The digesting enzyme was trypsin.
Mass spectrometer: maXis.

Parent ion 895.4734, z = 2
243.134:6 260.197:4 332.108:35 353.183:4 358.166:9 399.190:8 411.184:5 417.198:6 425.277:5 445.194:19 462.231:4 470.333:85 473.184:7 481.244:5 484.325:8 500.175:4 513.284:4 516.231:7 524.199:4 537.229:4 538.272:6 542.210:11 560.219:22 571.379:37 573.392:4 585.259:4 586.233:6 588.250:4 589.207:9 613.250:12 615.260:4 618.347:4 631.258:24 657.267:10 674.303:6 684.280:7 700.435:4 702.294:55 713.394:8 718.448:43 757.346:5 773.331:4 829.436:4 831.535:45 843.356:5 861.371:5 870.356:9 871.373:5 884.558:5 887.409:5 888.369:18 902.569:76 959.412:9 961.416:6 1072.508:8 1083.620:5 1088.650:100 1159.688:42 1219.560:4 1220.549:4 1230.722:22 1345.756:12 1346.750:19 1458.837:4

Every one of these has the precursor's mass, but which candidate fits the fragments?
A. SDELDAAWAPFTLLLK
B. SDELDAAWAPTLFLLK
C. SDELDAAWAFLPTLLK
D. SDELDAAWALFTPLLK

Answer: D
Count the b and y ions that match: 15 for A, 15 for B, 17 for C and 19 for D.

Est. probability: 0.99
Annotation: 260.197 (y2) | 470.333 (y4) | 571.379 (y5) | 718.448 (y6) | 831.535 (y7) | 902.569 (y8) | 1088.650 (y9) | 1159.688 (y10) | 1230.722 (y11) | 1345.756 (y12) | 1458.837 (y13) | 332.108 (b3) | 445.194 (b4) | 560.219 (b5) | 631.258 (b6) | 702.294 (b7) | 888.369 (b8) | 959.412 (b9) | 1219.560 (b11) | 700.435 (y6-H2O) | 884.558 (y8-H2O) | 542.210 (b5-H2O) | 613.250 (b6-H2O) | 684.280 (b7-H2O) | 870.356 (b8-H2O) | 417.198 (a4) | 674.303 (a7) | 243.134 (internal EL) | 425.277 (internal TPLL) | 473.184 (internal DELD) | 1346.750 (y12 iso1)